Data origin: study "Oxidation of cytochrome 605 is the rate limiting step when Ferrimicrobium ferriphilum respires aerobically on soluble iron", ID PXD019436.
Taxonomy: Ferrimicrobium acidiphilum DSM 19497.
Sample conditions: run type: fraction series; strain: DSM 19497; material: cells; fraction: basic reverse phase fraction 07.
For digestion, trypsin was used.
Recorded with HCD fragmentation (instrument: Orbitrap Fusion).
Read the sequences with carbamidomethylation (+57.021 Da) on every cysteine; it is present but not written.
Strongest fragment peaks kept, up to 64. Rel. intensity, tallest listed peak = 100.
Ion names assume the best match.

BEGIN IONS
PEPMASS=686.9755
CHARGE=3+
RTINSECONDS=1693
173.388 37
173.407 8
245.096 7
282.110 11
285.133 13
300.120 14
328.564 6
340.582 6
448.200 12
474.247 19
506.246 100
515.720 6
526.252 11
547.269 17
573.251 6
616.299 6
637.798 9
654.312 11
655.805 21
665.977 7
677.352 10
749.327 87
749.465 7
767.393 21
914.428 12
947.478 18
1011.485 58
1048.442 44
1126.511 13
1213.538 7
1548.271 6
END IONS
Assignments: y4 at 526.252; y5 +Q at 654.312; y6 +I at 767.393; y7 +M(ox) at 914.428; y8 +P at 1011.485; y8^2 at 506.246; y9 +D at 1126.511; y10 +S at 1213.538; y11^2 +P at 655.805; b2 +HF at 285.133; b3 +Y at 448.200; b4 +V at 547.269; b6 +SD at 749.327; b9 +PSD at 1048.442; b10^2 +P at 573.251; y8-64^2 at 474.247; b9-18^2 at 515.720; internal PM(ox) at 245.096; internal SDP-18 at 282.110; internal SDP at 300.120
Plausible peptides: {"HFYVSDPSDPM(ox)IQSYEK": 0.98}
Mods: oxidation on M11 | Molecular formula: C92H131N21O31S | Calculated monoisotopic mass: 2057.9041 Da | Share of listed intensity explained: 80% | Backbone bonds with an ion: 11 of 16 | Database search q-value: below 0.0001 | Source protein: Uncharacterized protein (FEAC_18960, A0A0D8FVY4) | Position in protein: 630-646 | Taxon: Ferrimicrobium acidiphilum | Peptide ends: one end was not made by the enzyme